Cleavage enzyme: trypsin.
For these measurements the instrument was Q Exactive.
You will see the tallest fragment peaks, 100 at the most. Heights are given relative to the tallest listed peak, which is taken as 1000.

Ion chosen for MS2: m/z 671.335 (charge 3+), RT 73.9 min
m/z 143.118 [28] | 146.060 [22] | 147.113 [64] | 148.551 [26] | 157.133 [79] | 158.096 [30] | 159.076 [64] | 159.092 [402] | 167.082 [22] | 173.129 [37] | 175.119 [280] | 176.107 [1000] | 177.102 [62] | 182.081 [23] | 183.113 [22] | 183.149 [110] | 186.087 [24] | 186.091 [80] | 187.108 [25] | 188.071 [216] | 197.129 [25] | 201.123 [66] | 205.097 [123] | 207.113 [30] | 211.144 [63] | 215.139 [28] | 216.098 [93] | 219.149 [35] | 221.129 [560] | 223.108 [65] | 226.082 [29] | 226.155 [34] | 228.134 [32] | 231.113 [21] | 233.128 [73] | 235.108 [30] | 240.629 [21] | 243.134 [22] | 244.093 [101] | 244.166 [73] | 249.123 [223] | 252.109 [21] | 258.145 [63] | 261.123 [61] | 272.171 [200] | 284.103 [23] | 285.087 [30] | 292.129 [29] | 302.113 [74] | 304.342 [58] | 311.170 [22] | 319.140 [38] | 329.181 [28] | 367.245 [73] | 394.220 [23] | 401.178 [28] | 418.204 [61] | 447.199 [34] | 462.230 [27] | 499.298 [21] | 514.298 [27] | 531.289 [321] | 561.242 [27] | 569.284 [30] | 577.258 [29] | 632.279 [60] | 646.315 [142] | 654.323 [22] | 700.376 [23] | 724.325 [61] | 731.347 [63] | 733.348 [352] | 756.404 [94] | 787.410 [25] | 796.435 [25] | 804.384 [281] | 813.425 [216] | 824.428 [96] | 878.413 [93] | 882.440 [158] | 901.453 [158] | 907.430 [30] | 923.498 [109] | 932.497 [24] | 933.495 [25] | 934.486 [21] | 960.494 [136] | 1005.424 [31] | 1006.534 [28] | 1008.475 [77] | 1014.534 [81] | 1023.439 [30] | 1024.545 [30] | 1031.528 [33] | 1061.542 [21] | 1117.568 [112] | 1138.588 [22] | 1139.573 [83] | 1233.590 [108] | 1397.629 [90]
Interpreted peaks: 175.119 = y1 | 221.129 = a2 | 231.113 = b2-H2O | 249.123 = b2 | 367.245 = internal PLR | 401.178 = y3-NH3 | 418.204 = y3 | 531.289 = y4 | 646.315 = y5 | 733.348 = y6 | 756.404 = internal PLRPYE | 804.384 = y7 | 882.440 = y15(2+) | 1008.475 = y9 | 1061.542 = b9 | 1397.629 = y12
Top candidate: FTPLRPYEGFASDLNER
How sure: confident
Mods: none
Bonds covered: 10 of 16
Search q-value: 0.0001
Measured neutral mass: 2010.983 Da
Order not fixed by the main ion series: F1-T2, P3-R5, P6-E8, N15-E16